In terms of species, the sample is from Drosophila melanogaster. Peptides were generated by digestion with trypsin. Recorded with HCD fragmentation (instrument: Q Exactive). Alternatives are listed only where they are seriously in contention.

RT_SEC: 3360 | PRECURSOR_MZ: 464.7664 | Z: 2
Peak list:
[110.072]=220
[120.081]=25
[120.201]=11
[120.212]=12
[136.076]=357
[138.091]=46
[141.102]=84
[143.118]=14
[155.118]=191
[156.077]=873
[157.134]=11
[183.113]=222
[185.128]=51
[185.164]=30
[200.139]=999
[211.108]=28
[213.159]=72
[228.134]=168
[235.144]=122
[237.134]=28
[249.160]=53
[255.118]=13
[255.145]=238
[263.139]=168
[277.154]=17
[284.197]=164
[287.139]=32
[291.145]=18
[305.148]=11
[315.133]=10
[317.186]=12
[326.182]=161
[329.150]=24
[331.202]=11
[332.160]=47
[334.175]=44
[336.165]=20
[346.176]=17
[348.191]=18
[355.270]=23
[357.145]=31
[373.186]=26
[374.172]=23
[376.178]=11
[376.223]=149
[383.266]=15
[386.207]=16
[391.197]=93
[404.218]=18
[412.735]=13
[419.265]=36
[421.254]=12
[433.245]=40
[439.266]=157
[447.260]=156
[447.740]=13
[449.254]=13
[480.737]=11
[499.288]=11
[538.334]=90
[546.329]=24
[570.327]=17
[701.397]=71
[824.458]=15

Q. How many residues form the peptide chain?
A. 8 residues in total.

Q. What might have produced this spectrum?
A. NLYVIAVH
P(correct): 99%

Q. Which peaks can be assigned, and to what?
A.
- y1+, 156.077
- y2+, 255.145
- y3+, 326.182
- y4+, 439.266
- y5+, 538.334
- y6+, 701.397
- b2+, 228.134
- b3+, 391.197
- y2-H2O+, 237.134
- y4-H2O+, 421.254
- b2-NH3+, 211.108
- b3-H2O+, 373.186
- b3-NH3+, 374.172
- a2+, 200.139
- int. IA-CO, 157.134
- int. IA, 185.128
- int. VI-CO, 185.164
- int. VI, 213.159
- int. YV-CO, 235.144
- int. LY-CO, 249.160
- int. YV, 263.139
- int. LY, 277.154
- int. VIA, 284.197
- int. LYV, 376.223
- int. VIAV, 383.266
- int. YVIA, 447.260
- Imm-H, 110.072
- Imm-Y, 136.076